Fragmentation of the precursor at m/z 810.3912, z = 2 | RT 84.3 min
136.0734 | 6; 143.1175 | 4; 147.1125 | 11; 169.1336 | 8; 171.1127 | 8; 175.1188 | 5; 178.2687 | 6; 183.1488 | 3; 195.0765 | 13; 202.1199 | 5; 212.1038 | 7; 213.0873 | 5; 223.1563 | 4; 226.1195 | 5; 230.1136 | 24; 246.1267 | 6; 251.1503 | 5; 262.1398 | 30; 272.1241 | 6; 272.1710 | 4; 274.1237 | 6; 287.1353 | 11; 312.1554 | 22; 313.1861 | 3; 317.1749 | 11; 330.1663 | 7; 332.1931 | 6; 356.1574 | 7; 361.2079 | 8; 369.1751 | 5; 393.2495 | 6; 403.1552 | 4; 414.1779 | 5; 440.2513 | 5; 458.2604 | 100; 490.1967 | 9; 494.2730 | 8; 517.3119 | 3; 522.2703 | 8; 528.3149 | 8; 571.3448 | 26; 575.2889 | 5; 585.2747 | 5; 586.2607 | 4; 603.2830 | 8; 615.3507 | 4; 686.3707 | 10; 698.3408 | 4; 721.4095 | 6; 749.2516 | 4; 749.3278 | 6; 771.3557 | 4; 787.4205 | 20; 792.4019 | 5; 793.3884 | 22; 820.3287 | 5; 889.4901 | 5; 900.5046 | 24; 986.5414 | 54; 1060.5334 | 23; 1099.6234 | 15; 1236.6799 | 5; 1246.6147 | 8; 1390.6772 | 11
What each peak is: 147.1125: y1; 202.1199: a2; 212.1038: b2-18; 213.0873: b2-17; 230.1136: b2; 246.1267: C(+57.02)L-28 internal; 262.1398: y2; 274.1237: C(+57.02)L internal; 287.1353: b3; 312.1554: PVD internal; 330.1663: LTD internal; 356.1574: b4-18; 361.2079: y3; 440.2513: y4-18; 458.2604: y4; 490.1967: C(+57.02)LTD internal; 571.3448: y5; 686.3707: y6; 787.4205: y7; 900.5046: y8; 1060.5334: y9; 1246.6147: y10; 1390.6772: y12
Possible sequences:
  TQGSWC(+57.02)LTDLPVDK | almost certain, 99%
Modifications: carbamidomethylation on C6
Elemental formula: C70H110N18O24S
Calculated monoisotopic mass: 1618.7661 Da
Error: +1.1 ppm
Matched intensity: 56%
Backbone bonds with an ion: 12 of 13
Neutral mass: 1618.768 Da
Order not fixed by the main ion series: T1-Q2

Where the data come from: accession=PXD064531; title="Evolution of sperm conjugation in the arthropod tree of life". Recorded for this sample: organism: Cuerna striata; material: spermatostyles (pooled from several males); extract: SDS-PAGE gel slice, in-gel tryptic digest; fraction: gel slice 3. The enzyme used for digestion was trypsin. What were the spectra measured on? Orbitrap Fusion Lumos.